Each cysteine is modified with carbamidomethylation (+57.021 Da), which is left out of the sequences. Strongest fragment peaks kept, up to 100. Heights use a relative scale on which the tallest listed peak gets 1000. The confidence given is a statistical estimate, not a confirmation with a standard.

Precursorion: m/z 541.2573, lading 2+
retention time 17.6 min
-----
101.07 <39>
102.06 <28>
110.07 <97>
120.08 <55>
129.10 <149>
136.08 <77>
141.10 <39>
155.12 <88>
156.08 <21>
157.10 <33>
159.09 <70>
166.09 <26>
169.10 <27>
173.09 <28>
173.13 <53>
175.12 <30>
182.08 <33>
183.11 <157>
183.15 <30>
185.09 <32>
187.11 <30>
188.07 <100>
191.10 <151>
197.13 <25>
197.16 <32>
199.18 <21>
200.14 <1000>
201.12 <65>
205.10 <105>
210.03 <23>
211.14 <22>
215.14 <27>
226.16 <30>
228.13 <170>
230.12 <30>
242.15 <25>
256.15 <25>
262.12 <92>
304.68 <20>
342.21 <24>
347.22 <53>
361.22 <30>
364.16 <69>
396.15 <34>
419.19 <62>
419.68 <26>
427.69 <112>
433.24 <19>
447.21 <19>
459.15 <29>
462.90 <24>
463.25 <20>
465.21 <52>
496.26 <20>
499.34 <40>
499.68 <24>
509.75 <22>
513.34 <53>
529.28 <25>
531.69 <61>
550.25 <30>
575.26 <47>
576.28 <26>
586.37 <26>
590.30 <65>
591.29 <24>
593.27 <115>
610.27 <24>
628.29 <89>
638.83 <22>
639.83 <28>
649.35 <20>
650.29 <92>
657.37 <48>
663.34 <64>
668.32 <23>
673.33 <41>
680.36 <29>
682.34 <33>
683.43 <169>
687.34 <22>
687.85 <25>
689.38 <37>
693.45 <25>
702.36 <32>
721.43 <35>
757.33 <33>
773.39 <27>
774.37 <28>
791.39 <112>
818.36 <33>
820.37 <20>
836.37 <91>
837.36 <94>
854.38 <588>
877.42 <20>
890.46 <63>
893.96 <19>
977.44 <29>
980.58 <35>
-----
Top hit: NLPEHTQGW
Reliability: confident, 99%
Mods: none
Molecular formula: C48H68N14O15
Theoretical neutral mass: 1080.4989 Da
Error: +1.1 ppm
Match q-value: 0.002
Precursor neutral mass: 1080.500 Da
Cleavage: one end was not made by the enzyme
Residues the ladder does not order: N1-L2, T6-Q7
Fragment annotation:
a2	200.14
y7	854.38
b2	228.13
int. PEHTQ	593.27
y7²⁺	427.69
y1	205.10
H immonium	110.07
y7-NH3	837.36
y2	262.12
int. PEHTQG	650.29
y7-H2O	836.37
y5	628.29
W immonium	159.09
int. PEH	364.16
y7-NH3²⁺	419.19
int. PEHT	465.21
Q immonium	101.07
y6	757.33
int. LP-CO	183.15
int. TQ	230.12
E immonium	102.06
b5	591.29
y5-H2O	610.27
int. LP	211.14
b8	877.42

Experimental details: Sample organism: Homo sapiens. Sample details: material: sperm; extract: acid-extracted protamines, gel bands of protamine 1 and 2. Protein cleavage by chymotrypsin. The data come from Orbitrap Fusion Lumos.